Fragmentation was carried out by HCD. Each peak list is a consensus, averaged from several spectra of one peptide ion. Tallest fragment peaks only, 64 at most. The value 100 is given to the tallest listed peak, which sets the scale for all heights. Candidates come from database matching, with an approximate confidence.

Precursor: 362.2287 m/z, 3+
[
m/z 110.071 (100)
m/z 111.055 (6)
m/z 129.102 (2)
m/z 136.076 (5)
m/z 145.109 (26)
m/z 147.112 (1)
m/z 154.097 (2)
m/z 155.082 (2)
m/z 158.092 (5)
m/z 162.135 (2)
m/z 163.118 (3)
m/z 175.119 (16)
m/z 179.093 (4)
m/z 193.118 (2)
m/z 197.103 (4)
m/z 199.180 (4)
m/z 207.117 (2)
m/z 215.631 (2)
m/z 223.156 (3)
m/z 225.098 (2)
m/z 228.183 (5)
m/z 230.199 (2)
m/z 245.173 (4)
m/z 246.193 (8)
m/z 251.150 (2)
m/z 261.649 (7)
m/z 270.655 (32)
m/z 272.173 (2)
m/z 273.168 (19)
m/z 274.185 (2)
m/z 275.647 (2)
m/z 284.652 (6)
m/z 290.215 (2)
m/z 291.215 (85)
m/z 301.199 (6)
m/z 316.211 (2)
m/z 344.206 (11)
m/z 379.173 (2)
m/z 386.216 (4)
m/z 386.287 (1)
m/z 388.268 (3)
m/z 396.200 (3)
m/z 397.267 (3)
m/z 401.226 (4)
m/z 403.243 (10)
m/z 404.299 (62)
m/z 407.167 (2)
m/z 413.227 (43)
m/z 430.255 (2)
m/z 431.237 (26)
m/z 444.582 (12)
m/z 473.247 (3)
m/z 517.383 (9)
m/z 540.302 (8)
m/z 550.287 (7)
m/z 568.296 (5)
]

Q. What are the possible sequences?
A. {"(+144.10)-QASHLLK(+144.10)": "confident"}

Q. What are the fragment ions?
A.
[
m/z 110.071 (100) [immonium H]
m/z 111.055 (6) [n/a]
m/z 129.102 (2) [n/a]
m/z 136.076 (5) [n/a]
m/z 145.109 (26) [intact tag]
m/z 147.112 (1) [n/a]
m/z 154.097 (2) [n/a]
m/z 155.082 (2) [n/a]
m/z 158.092 (5) [n/a]
m/z 162.135 (2) [n/a]
m/z 163.118 (3) [n/a]
m/z 175.119 (16) [n/a]
m/z 179.093 (4) [n/a]
m/z 193.118 (2) [n/a]
m/z 197.103 (4) [internal SH-CO]
m/z 199.180 (4) [n/a]
m/z 207.117 (2) [n/a]
m/z 215.631 (2) [n/a]
m/z 223.156 (3) [internal HL-CO]
m/z 225.098 (2) [internal SH]
m/z 228.183 (5) [n/a]
m/z 230.199 (2) [n/a]
m/z 245.173 (4) [a1]
m/z 246.193 (8) [n/a]
m/z 251.150 (2) [internal HL]
m/z 261.649 (7) [n/a]
m/z 270.655 (32) [n/a]
m/z 272.173 (2) [n/a]
m/z 273.168 (19) [b1]
m/z 274.185 (2) [y1-NH3]
m/z 275.647 (2) [b4-H2O++]
m/z 284.652 (6) [b4++]
m/z 290.215 (2) [n/a]
m/z 291.215 (85) [y1]
m/z 301.199 (6) [n/a]
m/z 316.211 (2) [a2]
m/z 344.206 (11) [b2]
m/z 379.173 (2) [n/a]
m/z 386.216 (4) [n/a]
m/z 386.287 (1) [y2-H2O]
m/z 388.268 (3) [n/a]
m/z 396.200 (3) [n/a]
m/z 397.267 (3) [n/a]
m/z 401.226 (4) [n/a]
m/z 403.243 (10) [a3]
m/z 404.299 (62) [y2]
m/z 407.167 (2) [n/a]
m/z 413.227 (43) [b3-H2O]
m/z 430.255 (2) [n/a]
m/z 431.237 (26) [b3]
m/z 444.582 (12) [n/a]
m/z 473.247 (3) [n/a]
m/z 517.383 (9) [y3]
m/z 540.302 (8) [a4]
m/z 550.287 (7) [b4-H2O]
m/z 568.296 (5) [b4]
]

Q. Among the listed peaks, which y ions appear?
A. y1, y2 and y3.

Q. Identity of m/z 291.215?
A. For m/z 291.215, the assignment is y1: the last residue (K), charge 1+.

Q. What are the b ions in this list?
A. b1, b2, b3 and b4.